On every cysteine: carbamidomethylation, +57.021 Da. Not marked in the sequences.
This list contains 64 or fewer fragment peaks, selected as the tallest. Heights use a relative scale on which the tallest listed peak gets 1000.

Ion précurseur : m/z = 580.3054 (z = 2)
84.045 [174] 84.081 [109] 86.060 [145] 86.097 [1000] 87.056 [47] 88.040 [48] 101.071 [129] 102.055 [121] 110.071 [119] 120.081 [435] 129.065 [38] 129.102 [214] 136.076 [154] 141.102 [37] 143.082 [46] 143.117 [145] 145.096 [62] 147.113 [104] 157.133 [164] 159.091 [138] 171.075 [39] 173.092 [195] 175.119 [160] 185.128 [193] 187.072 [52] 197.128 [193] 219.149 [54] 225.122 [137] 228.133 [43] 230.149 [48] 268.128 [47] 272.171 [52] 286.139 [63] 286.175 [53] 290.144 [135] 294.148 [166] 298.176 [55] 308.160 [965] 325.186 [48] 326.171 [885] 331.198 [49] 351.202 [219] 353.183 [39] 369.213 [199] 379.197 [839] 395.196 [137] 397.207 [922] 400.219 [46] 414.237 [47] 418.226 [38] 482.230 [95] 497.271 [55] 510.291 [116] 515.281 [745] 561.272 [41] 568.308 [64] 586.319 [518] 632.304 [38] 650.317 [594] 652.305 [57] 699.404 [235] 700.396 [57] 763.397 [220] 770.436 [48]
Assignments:
- 147.113: y(1) +K
- 294.148: y(2) +M[+15.9949]
- 395.196: y(3) +T
- 482.230: y(4) +S
- 290.144: y(5)²⁺ +P
- 650.317: y(6) +A
- 763.397: y(7) +L
- 225.122: b(2) +[-18.0106]-EI
- 326.171: b(3) +T
- 397.207: b(4) +A
- 510.291: b(5) +L
- 129.102: y(1)-H2O
- 230.149: y(2)-CH4SO
- 331.198: y(3)-CH4SO
- 418.226: y(4)-CH4SO
- 515.281: y(5)-CH4SO
- 561.272: y(5)-H2O
- 586.319: y(6)-CH4SO
- 632.304: y(6)-H2O
- 699.404: y(7)-CH4SO
- 770.436: y(8)-CH4SO
- 308.160: b(3)-H2O
- 379.197: b(4)-H2O
- 84.045: a(1)
- 197.128: a(2)
- 298.176: a(3)
- 369.213: a(4)
- 145.096: int(TA-CO)
- 157.133: int(AL-CO)
- 173.092: int(TA)
- 185.128: int(AL)
- 268.128: int(PST-H2O)
- 286.139: int(PST)
- 286.175: int(ITA)
- 84.081: imm K-NH3
- 86.097: imm L/I
- 102.055: imm E
- 700.396: y(7)-CH4SO 13C
Possible sequences:
1. [-18.0106]-EITALAPSTM[+15.9949]K (99%)
Chemical formula: C50H86N12O17S | Calculated mass: 1158.5955 Da | Precursor mass error: +0.7 ppm | Intensity explained: 80% | Backbone bonds with an ion: 9 of 10 | Stretches of unproven order: E1-I2

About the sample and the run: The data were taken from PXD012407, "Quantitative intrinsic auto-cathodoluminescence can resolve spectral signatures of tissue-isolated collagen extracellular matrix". Spectra were acquired on Q Exactive.